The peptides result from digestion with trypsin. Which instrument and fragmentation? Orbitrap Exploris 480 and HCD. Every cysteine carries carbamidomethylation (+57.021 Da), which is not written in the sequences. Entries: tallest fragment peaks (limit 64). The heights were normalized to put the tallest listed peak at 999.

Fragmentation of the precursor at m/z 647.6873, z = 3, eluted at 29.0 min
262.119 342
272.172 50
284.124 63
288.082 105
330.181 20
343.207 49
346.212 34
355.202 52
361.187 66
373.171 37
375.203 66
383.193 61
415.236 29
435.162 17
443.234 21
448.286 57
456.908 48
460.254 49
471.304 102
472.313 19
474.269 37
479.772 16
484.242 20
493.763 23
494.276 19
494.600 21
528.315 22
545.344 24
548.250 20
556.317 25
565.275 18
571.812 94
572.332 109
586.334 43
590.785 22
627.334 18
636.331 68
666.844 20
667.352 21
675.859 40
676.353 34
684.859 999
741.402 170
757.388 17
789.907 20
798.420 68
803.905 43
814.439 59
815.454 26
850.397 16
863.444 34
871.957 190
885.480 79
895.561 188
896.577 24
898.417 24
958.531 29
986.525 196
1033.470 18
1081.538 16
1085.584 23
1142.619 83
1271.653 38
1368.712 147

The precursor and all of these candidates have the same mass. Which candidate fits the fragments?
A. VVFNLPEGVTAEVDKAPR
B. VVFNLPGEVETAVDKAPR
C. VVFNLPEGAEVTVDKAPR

Candidate A. Matches (b and y ions) = 20 for A, 16 for B and 16 for C.

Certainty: secure
Matched peaks:
272.172: y2
343.207: y3
471.304: y4
586.334: y5
814.439: y7
885.480: y8
986.525: y9
493.763: y9²⁺
1085.584: y10
1142.619: y11
571.812: y11²⁺
1271.653: y12
636.331: y12²⁺
1368.712: y13
684.859: y13²⁺
741.402: y14²⁺
798.420: y15²⁺
871.957: y16²⁺
346.212: b3
460.254: b4
627.334: y12-H2O²⁺
675.859: y13-H2O²⁺
676.353: y13-NH3²⁺
789.907: y15-NH3²⁺
863.444: y16-NH3²⁺
443.234: b4-NH3
556.317: b5-NH3
262.119: int FN
284.124: int PEG
361.187: int VFN
375.203: int FNL
383.193: int PEGV
474.269: int VFNL
484.242: int PEGVT